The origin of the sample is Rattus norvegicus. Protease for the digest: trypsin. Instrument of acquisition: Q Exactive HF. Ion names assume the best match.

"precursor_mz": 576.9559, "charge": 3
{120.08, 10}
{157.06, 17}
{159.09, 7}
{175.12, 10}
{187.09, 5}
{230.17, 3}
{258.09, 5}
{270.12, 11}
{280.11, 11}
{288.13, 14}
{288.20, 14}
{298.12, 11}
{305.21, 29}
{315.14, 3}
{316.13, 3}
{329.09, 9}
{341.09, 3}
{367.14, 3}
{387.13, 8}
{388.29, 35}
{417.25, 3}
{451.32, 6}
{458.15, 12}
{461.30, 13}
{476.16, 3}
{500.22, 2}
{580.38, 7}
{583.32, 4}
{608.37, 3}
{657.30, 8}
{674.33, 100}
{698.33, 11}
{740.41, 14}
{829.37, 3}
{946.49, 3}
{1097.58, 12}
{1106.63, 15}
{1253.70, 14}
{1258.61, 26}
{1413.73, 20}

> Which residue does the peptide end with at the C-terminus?
R, that is, arginine.

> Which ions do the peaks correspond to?
- 175.12: y1
- 288.20: y2
- 417.25: y3
- 674.33: y5
- 1106.63: y6
- 1253.70: y7
- 1413.73: y8
- 316.13: b2
- 476.16: b3
- 657.30: y5-NH3
- 298.12: b2-H2O
- 458.15: b3-H2O
- 288.13: a2
- 258.09: PC[Carbamidomethyl] internal
- 387.13: PC[Carbamidomethyl]E internal
- 500.22: PC[Carbamidomethyl]EI internal
- 580.38: FK[TMTpro] internal
- 740.41: C[Carbamidomethyl]FK[TMTpro] internal
- 120.08: immonium F
- 159.09: immonium W
- 305.21: whole tag

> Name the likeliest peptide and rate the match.
EWC[Carbamidomethyl]FK[TMTpro]PC[Carbamidomethyl]EIR
Confidence: very high

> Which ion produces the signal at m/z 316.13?
m/z 316.13 represents b2, namely the first 2 residues (EW), charge 1+.